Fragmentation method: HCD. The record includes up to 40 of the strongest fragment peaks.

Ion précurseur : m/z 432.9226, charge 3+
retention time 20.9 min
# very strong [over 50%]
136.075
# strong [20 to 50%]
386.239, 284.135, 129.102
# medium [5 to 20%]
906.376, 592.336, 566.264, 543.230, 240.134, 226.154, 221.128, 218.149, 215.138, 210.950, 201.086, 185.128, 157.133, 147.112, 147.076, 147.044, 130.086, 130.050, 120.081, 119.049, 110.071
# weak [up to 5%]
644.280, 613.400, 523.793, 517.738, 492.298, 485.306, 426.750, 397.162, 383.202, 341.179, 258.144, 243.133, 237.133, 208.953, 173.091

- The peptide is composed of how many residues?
  The peptide has 12 residues.

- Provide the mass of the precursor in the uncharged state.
  In daltons, 1295.746, from (m/z − 1.00728) × 3.

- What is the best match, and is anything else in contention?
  {"LAELEQKVPAAK": "99%"}

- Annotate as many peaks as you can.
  [(129.102, "y1-18"), (386.239, "y4"), (157.133, "a2"), (147.112, "y1"), (130.086, "y1-17"), (185.128, "b2"), (592.336, "y11^2"), (218.149, "y2"), (492.298, "y9^2"), (426.750, "y8-18^2"), (613.400, "y6"), (485.306, "y5")]